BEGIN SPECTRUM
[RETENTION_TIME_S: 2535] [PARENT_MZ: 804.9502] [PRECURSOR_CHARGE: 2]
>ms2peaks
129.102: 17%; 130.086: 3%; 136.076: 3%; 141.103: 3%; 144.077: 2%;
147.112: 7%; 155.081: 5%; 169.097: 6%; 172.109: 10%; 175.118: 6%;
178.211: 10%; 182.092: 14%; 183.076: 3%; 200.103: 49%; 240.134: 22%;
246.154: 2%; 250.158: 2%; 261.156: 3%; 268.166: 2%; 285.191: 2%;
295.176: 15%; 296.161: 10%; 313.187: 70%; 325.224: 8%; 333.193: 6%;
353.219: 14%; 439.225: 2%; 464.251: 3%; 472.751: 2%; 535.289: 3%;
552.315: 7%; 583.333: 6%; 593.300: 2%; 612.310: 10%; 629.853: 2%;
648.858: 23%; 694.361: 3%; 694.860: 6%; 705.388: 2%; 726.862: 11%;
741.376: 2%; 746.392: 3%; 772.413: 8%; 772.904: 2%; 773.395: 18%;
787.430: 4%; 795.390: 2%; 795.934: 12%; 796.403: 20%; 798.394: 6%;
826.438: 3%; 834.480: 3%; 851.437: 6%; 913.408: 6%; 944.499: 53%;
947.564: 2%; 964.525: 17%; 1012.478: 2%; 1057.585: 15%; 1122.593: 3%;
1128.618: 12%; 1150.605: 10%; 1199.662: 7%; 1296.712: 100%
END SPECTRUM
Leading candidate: QAIPAALPTYHLWK (0.99)
PTMs: none | Elemental formula: C78H117N19O18 | Calculated mass: 1607.8824 Da | Matched intensity: 75% | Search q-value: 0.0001 | Neutral mass: 1607.886 Da
Fragment assignments:
| m/z | ion |
|---|---|
| 129.10 | y1-H2O |
| 130.09 | y1-NH3 |
| 136.08 | imm Y |
| 141.10 | internal PA-CO |
| 147.11 | y1 |
| 169.10 | internal PA |
| 172.11 | a2 |
| 182.09 | b2-H2O |
| 183.08 | b2-NH3 |
| 200.10 | b2 |
| 240.13 | internal PAA |
| 285.19 | a3 |
| 295.18 | b3-H2O |
| 296.16 | b3-NH3 |
| 313.19 | b3 |
| 333.19 | y2 |
| 353.22 | internal AIPA |
| 464.25 | b5-NH3 |
| 472.75 | y7^2 |
| 535.29 | b6-NH3 |
| 552.32 | b6 |
| 583.33 | y4 |
| 612.31 | internal PTYHL |
| 629.85 | b12-H2O^2 |
| 648.86 | y11^2 |
| 746.39 | y5 |
| 795.93 | precursor-H2O^2 |
| 798.39 | internal PTYHLW |
| 944.50 | y7 |
| 1057.59 | y8 |
| 1128.62 | y9 |
| 1199.66 | y10 |
| 1296.71 | y11 |

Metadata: Sample details: run type: standard; material: synthetic tryptic peptide pool. How were the spectra acquired? On Orbitrap Fusion ETD, using HCD. Sample: chemically synthesised peptides.